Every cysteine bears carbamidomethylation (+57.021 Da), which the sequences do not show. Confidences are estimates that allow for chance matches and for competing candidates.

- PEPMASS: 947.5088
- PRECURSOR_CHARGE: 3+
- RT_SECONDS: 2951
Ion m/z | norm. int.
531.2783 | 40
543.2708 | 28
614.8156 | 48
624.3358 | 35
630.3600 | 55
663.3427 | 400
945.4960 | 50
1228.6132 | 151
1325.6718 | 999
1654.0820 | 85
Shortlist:
1. SVLNSLPSSIASVFLPPADLSDVPSTAR, 0.60
Precursor neutral mass: 2839.505 Da
Ions assigned: 531.28 is y(5), 614.82 is y(12)^2, 630.36 is y(6), 663.34 is y(13)^2, 945.50 is y(9), 1228.61 is y(12), 1325.67 is y(13)

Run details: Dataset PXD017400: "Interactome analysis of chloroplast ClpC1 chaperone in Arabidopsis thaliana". Source organism: Arabidopsis thaliana. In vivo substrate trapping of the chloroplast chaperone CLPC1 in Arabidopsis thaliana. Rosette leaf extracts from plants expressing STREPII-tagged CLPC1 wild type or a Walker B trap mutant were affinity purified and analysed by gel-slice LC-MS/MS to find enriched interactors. Sample details: material: rosette leaf, StrepTactin affinity eluate. Enzyme used for proteolysis: trypsin. The peptides were measured on Q Exactive.